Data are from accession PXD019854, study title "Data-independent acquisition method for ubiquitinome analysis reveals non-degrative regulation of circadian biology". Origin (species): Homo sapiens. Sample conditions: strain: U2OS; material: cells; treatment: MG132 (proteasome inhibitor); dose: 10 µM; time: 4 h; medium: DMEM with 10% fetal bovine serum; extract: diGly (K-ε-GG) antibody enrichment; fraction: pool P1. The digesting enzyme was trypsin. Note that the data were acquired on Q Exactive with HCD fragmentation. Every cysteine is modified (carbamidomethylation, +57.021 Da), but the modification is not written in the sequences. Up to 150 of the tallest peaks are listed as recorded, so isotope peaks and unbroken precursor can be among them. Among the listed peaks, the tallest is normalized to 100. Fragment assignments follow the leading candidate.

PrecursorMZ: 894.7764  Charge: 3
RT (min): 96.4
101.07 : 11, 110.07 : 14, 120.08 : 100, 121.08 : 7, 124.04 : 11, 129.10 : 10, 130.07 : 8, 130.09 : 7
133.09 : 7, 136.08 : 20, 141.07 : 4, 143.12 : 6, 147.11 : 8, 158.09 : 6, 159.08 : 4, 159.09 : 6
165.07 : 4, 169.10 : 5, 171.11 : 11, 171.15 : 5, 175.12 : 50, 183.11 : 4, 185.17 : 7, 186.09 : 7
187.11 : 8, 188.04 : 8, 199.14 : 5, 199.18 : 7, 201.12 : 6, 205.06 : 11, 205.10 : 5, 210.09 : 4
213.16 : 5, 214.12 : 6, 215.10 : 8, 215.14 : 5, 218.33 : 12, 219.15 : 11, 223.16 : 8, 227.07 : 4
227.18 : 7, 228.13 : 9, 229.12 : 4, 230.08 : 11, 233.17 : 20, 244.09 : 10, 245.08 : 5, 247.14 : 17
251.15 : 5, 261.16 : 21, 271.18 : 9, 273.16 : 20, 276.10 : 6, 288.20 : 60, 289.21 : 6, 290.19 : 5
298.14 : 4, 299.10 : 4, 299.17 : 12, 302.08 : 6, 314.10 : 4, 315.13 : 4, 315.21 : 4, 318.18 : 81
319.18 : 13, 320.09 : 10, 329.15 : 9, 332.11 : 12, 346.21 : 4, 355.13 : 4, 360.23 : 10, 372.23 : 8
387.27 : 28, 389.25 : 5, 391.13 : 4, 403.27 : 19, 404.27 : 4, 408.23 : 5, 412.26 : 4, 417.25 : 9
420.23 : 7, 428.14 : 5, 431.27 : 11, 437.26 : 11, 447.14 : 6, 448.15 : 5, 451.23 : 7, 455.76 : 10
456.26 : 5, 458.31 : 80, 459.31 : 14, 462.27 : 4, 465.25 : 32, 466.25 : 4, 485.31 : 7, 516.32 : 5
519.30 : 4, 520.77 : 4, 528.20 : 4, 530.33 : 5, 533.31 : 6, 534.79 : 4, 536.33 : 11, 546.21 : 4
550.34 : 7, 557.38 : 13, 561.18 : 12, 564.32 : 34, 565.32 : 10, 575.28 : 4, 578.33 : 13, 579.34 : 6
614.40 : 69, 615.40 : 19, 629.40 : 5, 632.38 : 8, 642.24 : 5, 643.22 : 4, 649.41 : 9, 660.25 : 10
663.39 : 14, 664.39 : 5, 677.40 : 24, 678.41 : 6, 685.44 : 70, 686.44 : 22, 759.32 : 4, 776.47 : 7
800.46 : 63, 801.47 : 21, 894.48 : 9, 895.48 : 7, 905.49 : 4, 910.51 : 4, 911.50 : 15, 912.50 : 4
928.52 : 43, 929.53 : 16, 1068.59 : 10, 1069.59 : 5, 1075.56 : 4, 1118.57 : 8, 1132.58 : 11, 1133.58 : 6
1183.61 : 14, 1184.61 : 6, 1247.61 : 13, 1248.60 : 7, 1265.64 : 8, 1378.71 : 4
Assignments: 175.12 [y_1 +R]; 288.20 [y_2 +L]; 387.27 [y_3 +V]; 458.31 [y_4 +A]; 557.38 [y_5 +V]; 614.40 [y_6 +G]; 685.44 [y_7 +A]; 800.46 [y_8 +D]; 928.52 [y_9 +Q]; 1075.56 [y_10 +M[Oxidation]]; 1132.58 [y_11 +G]; 1247.61 [y_12 +D]; 171.11 [b_2 +IG]; 318.18 [b_3 +F]; 431.27 [b_4 +I]; 578.33 [b_5 +F]; 677.40 [b_6 +V]; 776.47 [b_7 +V]; 158.09 [y_1-NH3]; 271.18 [y_2-NH3]; 910.51 [y_9-H2O]; 911.50 [y_9-NH3]; 455.76 [y_9-H2O²⁺]; 1068.59 [y_11-CH4SO]; 1183.61 [y_12-CH4SO]; 143.12 [a_2]; 290.19 [a_3]; 403.27 [a_4]; 550.34 [a_5]; 649.41 [a_6]; 171.15 [internal-VV-CO]; 185.17 [internal-VL-CO]; 187.11 [internal-DV-CO]; 199.14 [internal-VV]; 205.06 [internal-GM[Oxidation]]; 205.10 [internal-GF]; 213.16 [internal-VL]; 214.12 [internal-VN]; 215.10 [internal-DV]; 219.15 [internal-FV-CO]; 227.07 [internal-ED-H2O]; 228.13 [internal-AGV]; 230.08 [internal-ND]; 233.17 [internal-FI-CO]; 244.09 [internal-QD]; 245.08 [internal-ED]; 247.14 [internal-FV]; 261.16 [internal-FI]; 276.10 [internal-M[Oxidation]Q]; 299.17 [internal-AGVA]; 314.10 [internal-DSE-H2O]; 315.13 [internal-QDA]; 320.09 [internal-DGM[Oxidation]]; 329.15 [internal-VND]; 332.11 [internal-DSE]; 346.21 [internal-FVV]; 360.23 [internal-IFV]; 391.13 [internal-M[Oxidation]QD]; 408.23 [internal-FIF]; 447.14 [internal-DSED]; 448.15 [internal-DGM[Oxidation]Q]; 465.25 [internal-GFIF]; 101.07 [imm. Q]; 120.08 [imm. F]; 121.08 [imm. F isotope]; 289.21 [y_2 isotope]; 319.18 [b_3 isotope]; 404.27 [a_4 isotope]; 456.26 [y_9-H2O²⁺ isotope]; 459.31 [y_4 isotope]; 466.25 [internal-GFIF isotope]; 579.34 [b_5 isotope]; 615.40 [y_6 isotope]; 678.41 [b_6 isotope]; 686.44 [y_7 isotope]; 801.47 [y_8 isotope]; 912.50 [y_9-NH3 isotope]; 929.53 [y_9 isotope]; 1069.59 [y_11-CH4SO isotope]; 1133.58 [y_11 isotope]; 1184.61 [y_12-CH4SO isotope]; 1248.60 [y_12 isotope]
Possible sequences:
#1 IGFIFVVNDSEDVDGM[Oxidation]QDAGVAVLR - 0.99
Modifications: oxidation on M16; Formula: C117H184N30O40S; Precursor error: +2.5 ppm; Intensity explained: 73%; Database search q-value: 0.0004; Measured neutral mass: 2681.307 Da; Order taken from the database: I1-G2, N8-V13